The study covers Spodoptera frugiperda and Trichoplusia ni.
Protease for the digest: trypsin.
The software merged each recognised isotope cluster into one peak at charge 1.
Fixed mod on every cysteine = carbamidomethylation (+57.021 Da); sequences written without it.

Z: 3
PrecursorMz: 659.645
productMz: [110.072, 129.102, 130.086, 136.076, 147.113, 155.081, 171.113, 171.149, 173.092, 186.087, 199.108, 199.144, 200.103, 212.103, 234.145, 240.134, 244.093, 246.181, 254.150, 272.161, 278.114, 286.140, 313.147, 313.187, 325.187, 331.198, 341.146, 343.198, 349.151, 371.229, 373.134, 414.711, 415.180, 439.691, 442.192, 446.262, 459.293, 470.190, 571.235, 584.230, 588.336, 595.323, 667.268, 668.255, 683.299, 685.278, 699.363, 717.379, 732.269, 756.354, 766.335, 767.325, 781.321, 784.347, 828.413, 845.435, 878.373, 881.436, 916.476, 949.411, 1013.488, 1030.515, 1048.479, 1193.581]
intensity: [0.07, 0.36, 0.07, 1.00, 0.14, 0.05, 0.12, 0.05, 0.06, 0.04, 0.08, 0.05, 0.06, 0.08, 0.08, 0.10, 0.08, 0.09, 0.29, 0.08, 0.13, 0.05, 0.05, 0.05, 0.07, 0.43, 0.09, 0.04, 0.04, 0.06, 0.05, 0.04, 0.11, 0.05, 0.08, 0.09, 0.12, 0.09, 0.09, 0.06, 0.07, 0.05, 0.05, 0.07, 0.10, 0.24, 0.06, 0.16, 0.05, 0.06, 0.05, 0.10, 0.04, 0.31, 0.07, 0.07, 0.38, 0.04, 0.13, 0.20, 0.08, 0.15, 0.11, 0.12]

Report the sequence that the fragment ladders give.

The precursor ion (m/z 659.645, charge 3+) has a neutral mass of 1975.913 Da.

y series read C-terminus first; origin at water plus a proton (19.018):
y1 147.113: +128.095 = K
y2 234.145: +87.032 = S
y3 331.198: +97.053 = P
y4 459.293: +128.095 = K
y5 588.336: +129.043 = E
y6 717.379: +129.043 = E
y7 845.435: +128.056 = Q
y8 916.476: +71.041 = A
y9 1030.515: +114.039 = N
y10 1193.581: +163.066 = Y
Last y -> MH+ (whole peptide): 783.34 = residues left unassigned

We read the b series from the N-terminus, starting from a proton (1.007):
b2 199.108: +198.101 = a gap that may be P + T (this step gives no order)
b3 313.147: +114.039 = N
b4 442.192: +129.045 = E
b5 571.235: +129.043 = E
b6 685.278: +114.043 = N
b7 784.347: +99.069 = V

Reading, N- to C-terminus: {198.101}NEENVYNAQEEKPSK (unresolved stretches are given as masses).

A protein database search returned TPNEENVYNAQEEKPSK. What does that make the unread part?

- TP: calculated 198.100, observed 198.101
Its calculated mass is 1975.912 Da, and the precursor gives 1975.913.

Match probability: 0.99
Ion assignments: {"136.076": "imm. Y", "331.198": "y3", "129.102": "y1-H2O", "784.347": "b7", "685.278": "b6", "717.379": "y6", "1030.515": "y9", "147.113": "y1", "278.114": "internal YN", "916.476": "y8", "171.113": "a2", "459.293": "y4", "1193.581": "y10", "767.325": "b7-NH3", "683.299": "internal PNEENV", "341.146": "internal PNE", "470.190": "internal PNEE", "571.235": "b5", "199.108": "b2", "442.192": "b4", "212.103": "internal PN", "234.145": "y2", "1013.488": "y9-NH3", "244.093": "internal NE", "845.435": "y7", "588.336": "y5", "828.413": "y7-NH3", "668.255": "b6-NH3", "130.086": "y1-NH3", "200.103": "internal AQ", "756.354": "a7", "584.230": "internal PNEEN", "699.363": "y6-H2O", "766.335": "b7-H2O", "313.187": "y3-H2O", "313.147": "b3", "667.268": "b6-H2O", "373.134": "internal NEE", "186.087": "internal NA", "349.151": "internal YNA", "414.711": "y7-NH3²⁺"}